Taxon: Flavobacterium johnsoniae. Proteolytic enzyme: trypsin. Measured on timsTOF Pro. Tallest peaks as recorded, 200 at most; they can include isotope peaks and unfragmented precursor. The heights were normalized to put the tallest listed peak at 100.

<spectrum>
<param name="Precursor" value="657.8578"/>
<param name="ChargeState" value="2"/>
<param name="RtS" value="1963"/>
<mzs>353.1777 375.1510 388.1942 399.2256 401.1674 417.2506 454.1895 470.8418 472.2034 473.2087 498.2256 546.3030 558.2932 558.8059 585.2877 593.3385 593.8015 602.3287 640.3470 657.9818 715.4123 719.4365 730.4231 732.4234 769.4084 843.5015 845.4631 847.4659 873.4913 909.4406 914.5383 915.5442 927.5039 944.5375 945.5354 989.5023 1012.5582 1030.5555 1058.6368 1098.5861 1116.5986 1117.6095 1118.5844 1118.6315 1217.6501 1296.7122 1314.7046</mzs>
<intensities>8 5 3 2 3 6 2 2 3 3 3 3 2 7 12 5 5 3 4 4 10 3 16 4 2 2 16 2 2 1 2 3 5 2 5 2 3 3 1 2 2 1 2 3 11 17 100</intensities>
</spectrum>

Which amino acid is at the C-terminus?
Lysine, i.e. K.

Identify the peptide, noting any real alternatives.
{"PTSDALALENRK": 0.99}

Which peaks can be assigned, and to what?
417.2506 y3 | 546.3030 y4 | 730.4231 y6 | 843.5015 y7 | 914.5383 y8 | 1116.5986 y10 | 558.8059 y10²⁺ | 1217.6501 y11 | 401.1674 b4 | 472.2034 b5 | 585.2877 b6 | 769.4084 b8 | 1012.5582 y9-NH3 | 1098.5861 y10-H2O | 454.1895 b5-H2O | 1314.7046 prec | 375.1510 internal TSDA | 1117.6095 y10+i

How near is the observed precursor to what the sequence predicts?
The error is +5.4 ppm relative to the theoretical m/z of 657.8542.